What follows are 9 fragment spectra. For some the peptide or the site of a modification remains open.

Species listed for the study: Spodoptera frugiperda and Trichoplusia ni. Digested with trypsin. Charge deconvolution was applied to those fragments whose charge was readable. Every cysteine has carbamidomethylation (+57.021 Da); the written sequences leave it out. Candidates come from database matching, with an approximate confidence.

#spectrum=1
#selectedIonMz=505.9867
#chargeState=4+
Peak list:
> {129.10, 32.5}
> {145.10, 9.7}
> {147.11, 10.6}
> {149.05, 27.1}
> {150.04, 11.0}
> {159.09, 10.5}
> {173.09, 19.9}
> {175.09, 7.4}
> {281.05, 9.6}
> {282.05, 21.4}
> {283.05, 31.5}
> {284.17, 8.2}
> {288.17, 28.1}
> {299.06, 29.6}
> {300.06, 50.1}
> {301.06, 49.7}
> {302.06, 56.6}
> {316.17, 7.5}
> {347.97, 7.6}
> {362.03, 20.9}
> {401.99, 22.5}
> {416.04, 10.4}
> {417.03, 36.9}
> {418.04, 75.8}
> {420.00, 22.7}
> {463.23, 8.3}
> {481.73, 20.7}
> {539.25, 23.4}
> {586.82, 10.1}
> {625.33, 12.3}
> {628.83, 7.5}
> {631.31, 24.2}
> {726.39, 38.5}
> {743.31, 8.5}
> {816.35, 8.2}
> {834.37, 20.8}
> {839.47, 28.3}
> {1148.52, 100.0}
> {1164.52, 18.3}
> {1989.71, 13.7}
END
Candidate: not identified

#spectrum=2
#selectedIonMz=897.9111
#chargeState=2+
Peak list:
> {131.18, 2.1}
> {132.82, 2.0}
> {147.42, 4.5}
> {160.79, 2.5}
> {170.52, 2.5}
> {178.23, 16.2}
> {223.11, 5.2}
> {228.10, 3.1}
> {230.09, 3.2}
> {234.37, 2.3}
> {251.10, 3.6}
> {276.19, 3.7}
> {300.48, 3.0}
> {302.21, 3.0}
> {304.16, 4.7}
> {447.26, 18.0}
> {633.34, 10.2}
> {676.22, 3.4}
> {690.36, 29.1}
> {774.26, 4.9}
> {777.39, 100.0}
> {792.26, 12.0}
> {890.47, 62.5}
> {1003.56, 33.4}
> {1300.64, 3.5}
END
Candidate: no reliable match

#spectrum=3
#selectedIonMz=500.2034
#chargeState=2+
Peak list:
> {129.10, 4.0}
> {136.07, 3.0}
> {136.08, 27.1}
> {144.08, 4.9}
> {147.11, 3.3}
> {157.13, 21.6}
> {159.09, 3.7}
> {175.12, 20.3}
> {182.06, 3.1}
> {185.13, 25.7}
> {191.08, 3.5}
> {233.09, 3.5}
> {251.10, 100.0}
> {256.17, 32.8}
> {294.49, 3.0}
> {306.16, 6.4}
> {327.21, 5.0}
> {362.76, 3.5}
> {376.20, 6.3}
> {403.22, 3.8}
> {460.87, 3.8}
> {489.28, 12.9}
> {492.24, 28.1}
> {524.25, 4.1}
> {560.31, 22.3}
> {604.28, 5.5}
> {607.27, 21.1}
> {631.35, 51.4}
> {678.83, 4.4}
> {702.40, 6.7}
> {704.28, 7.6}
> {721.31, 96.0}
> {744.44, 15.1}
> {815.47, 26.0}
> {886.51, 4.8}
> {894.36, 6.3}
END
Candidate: DYNDWMR
Confidence: high, 95%
Other candidates: -
Matched intensity: 52% | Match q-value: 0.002 | Order not fixed by the main ion series: D1-Y2
Labelled peaks: 136.08 (imm Y) | 159.09 (imm W) | 175.12 (y1) | 251.10 (a2) | 306.16 (y2) | 492.24 (y3) | 607.27 (y4) | 704.28 (y5-NH3) | 721.31 (y5)

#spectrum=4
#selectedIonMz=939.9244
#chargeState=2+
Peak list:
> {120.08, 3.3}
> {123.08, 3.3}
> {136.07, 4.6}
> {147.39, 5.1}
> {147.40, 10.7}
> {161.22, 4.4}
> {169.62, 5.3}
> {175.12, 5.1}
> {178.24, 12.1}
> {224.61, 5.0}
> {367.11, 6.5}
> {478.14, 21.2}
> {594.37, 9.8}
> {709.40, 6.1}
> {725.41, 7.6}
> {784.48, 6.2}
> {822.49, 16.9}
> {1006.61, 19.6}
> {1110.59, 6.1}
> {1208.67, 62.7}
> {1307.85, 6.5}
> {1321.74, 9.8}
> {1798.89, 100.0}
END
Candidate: no confident match

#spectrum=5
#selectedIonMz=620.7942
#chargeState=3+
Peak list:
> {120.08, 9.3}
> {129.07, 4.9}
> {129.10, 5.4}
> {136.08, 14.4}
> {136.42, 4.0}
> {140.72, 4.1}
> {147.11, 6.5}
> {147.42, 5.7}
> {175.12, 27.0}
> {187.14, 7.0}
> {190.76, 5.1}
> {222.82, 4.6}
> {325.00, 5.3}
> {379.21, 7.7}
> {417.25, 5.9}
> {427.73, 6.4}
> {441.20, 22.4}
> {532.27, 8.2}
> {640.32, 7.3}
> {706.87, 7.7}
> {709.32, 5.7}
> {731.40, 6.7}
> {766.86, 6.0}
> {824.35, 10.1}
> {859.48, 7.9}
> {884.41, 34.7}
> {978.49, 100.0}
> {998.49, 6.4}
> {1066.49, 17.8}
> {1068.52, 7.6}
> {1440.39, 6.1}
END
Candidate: unidentified

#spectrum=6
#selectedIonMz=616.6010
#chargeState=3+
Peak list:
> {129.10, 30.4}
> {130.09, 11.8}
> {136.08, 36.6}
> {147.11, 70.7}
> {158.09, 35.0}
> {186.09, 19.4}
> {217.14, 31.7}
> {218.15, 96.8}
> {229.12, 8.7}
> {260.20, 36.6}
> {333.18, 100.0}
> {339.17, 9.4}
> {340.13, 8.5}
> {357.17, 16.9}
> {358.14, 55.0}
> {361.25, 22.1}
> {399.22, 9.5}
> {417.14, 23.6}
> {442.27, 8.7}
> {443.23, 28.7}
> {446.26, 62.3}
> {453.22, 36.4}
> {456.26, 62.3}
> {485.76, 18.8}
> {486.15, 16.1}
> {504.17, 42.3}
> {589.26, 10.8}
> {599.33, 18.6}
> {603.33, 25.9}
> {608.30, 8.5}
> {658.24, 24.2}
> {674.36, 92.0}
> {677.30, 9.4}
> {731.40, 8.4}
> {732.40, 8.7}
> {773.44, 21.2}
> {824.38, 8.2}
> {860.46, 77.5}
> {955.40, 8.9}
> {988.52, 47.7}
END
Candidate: unassigned

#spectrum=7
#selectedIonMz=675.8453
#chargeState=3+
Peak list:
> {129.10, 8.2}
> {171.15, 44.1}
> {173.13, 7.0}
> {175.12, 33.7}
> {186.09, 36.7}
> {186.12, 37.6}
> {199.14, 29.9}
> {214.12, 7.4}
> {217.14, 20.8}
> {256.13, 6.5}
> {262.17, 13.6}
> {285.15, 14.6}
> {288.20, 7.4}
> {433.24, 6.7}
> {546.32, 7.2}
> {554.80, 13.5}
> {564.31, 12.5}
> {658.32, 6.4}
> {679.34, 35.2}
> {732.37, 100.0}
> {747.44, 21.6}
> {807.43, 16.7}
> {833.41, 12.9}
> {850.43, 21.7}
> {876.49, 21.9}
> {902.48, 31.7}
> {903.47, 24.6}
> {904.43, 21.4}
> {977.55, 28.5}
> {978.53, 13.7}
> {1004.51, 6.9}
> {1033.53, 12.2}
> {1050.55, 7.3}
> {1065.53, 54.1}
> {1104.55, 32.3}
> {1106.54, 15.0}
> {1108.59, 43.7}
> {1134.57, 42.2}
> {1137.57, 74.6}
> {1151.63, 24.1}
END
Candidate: unidentified

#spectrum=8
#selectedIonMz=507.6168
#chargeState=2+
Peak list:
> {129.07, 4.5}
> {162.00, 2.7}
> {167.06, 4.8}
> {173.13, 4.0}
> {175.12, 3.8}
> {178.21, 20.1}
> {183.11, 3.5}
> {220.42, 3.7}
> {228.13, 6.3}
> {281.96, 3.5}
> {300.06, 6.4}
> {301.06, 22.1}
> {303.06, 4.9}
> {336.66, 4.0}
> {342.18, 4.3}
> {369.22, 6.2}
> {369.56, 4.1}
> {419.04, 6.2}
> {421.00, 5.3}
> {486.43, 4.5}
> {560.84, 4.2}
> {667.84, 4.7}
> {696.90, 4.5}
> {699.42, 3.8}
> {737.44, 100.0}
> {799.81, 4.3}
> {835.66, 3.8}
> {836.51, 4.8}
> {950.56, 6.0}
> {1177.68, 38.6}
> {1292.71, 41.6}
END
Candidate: no peptide assigned

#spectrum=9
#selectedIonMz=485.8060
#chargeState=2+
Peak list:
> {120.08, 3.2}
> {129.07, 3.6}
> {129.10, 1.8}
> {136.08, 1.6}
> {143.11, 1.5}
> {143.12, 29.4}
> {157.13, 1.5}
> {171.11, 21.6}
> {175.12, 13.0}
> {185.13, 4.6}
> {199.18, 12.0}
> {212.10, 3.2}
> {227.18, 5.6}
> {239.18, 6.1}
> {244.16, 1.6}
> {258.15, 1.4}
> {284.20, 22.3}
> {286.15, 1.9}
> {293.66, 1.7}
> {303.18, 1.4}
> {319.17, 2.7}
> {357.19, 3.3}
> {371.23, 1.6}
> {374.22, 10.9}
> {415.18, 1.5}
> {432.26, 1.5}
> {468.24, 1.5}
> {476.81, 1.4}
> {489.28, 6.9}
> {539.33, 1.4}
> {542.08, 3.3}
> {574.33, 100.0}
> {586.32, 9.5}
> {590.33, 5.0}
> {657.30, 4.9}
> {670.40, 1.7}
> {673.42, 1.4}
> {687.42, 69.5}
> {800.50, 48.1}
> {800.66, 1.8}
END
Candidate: GILLSLAQR
Confidence: high, 90%
Other candidates: -
Matched intensity: 83% | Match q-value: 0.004 | Protein match: N-terminal acetyltransferase B complex subunit MDM20 homolog (LOC113502879, A0A7E5WIA1) | Order not fixed by the main ion series: G1-I2, S5-L6
Labelled peaks: 143.12 (a2) | 157.13 (LA-CO internal) | 171.11 (b2) | 175.12 (y1) | 185.13 (LA internal) | 199.18 (IL-CO internal) | 227.18 (IL internal) | 284.20 (b3) | 286.15 (y2-NH3) | 303.18 (y2) | 357.19 (y3-NH3) | 374.22 (y3) | 476.81 (precursor-H2O²⁺) | 574.33 (y5) | 687.42 (y6) | 800.50 (y7)